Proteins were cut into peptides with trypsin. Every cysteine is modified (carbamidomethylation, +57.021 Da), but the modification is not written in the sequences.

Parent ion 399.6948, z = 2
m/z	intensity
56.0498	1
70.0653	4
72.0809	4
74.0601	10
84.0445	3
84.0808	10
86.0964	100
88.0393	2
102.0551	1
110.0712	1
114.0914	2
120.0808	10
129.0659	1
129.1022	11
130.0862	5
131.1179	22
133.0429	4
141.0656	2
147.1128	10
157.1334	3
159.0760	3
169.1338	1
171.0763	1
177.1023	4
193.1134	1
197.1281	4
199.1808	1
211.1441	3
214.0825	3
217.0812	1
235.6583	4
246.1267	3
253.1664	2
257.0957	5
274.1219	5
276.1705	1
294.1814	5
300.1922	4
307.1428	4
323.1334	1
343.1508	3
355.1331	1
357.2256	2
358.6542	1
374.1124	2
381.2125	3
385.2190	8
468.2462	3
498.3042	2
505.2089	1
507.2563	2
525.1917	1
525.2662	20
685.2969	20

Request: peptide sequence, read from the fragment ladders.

Precursor neutral mass is 797.375 Da (m/z 399.6948, charge state 2+).

For the y series, read from the C-terminus and start from water plus a proton (19.018):
y1 147.1128: +128.0950 = K
y2 294.1814: +147.0686 = F
y3 381.2125: +87.0311 = S
y4 468.2462: +87.0337 = S
y5 525.2662: +57.0200 = G
y6 685.2969: +160.0307 = C(+57.02)
Mass difference, last y ion to MH+: 113.09 = L/I

Start at 1.007 (a proton) and follow the b series from the N-terminus:
b2 274.1219: +273.1146 = tentatively C(+57.02) + L/I, or S + W, order unknown
b? 505.2089: +231.0870 = tentatively A + C(+57.02), order unknown
End of the b ladder to MH+ - H2O: 275.16 = tentatively F + K, order unknown

So the match is LCGSSFK, and its mass works out to 797.374 Da. These steps cannot tell L from I.

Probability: 0.99
Marked peaks:
imm. K-NH3 84.0808
imm. L/I 86.0964
imm. F 120.0808
y1-H2O 129.1022
y1-NH3 130.0862
imm. C(cam) 133.0429
y1 147.1128
a2 246.1267
b2 274.1219
y2-H2O 276.1705
y2 294.1814
y6 2+ 343.1508
y3 381.2125
y4 468.2462
b5 505.2089
y5-H2O 507.2563
y5 525.2662
y6 685.2969